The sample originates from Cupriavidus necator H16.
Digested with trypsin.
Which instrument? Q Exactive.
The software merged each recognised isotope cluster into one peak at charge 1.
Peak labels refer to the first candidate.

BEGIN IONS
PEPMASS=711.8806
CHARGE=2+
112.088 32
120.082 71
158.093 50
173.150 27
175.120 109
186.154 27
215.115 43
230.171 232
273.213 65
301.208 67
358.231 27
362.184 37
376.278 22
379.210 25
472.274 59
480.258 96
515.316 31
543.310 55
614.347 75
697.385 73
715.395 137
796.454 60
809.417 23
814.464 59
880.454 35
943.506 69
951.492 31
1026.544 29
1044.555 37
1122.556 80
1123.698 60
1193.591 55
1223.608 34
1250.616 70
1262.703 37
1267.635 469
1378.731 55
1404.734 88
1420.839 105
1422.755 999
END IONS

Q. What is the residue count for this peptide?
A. Residue count: 12.

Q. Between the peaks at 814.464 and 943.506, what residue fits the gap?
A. Measured gap 129.042 versus residue mass 129.043: a match to glutamate (E).

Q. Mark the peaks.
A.
112.088  R-NH3 immonium
120.082  F immonium
158.093  y1-NH3+
175.120  y1+
215.115  y2-NH3+
230.171  intact tag
273.213  a1+
301.208  b1+
358.231  b2+
362.184  y3-NH3+
379.210  y3+
472.274  b3+
480.258  y4+
515.316  a4+
543.310  b4+
614.347  b5+
697.385  b6-H2O+
715.395  b6+
796.454  b7-H2O+
809.417  y7+
814.464  b7+
880.454  y8+
943.506  b8+
951.492  y9+
1026.544  b9-H2O+
1044.555  b9+
1122.556  y11+
1422.755  precursor+

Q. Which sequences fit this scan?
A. [TMT6plex]-AGNAATVETFGR 99%

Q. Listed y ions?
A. y1, y3, y4, y7, y8, y9 and y11.

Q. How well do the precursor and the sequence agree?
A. The calculated m/z comes out at 711.8806, for an error of 0.0 ppm.

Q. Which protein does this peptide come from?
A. Chorismate synthase (aroC, Q0KC14), residues 308 to 319.

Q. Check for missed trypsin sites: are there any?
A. It has none.